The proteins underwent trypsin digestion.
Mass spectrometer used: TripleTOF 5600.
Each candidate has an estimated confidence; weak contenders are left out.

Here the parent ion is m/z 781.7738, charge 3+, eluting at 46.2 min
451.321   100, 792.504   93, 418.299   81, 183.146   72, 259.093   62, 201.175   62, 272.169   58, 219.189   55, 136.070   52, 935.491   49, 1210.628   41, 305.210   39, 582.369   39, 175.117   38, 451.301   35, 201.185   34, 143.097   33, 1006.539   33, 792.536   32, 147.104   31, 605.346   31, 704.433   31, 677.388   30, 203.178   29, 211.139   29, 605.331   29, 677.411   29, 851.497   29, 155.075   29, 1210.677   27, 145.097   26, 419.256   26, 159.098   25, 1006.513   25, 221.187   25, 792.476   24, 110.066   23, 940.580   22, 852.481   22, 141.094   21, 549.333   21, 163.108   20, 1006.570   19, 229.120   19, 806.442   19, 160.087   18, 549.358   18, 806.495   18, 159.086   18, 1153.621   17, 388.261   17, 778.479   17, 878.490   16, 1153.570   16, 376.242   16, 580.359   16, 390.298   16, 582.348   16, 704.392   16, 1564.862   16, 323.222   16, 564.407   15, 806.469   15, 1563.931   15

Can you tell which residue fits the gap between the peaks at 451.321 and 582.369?
The spacing comes out at 131.048. That corresponds to methionine (M), residue mass 131.040.

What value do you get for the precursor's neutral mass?
The value is 2342.300 Da, the product of (m/z − 1.00728) and 3.

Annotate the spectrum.
- 451.321: y1 +K(itraq8)
- 582.369: y2 +M
- 792.504: y4 +PI
- 418.299: b1 +(itraq8)-L
- 549.333: b2 +M
- 677.388: b3 +Q
- 806.442: b4 +E
- 935.491: b5 +E
- 1006.513: b6 +A
- 1153.570: b7 +F
- 1210.628: b8 +G
- 390.298: a1

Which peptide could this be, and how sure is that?
#1 (itraq8)-LMQEEAFGPIMPIMK(itraq8), very strong, 99%

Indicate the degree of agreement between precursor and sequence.
m/z calculated: 781.7627. Resulting error: +14.2 ppm.

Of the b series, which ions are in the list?
b1, b2, b3, b4, b5, b6, b7 and b8.

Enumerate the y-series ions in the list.
y1, y2 and y4.

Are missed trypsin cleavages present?
No, none.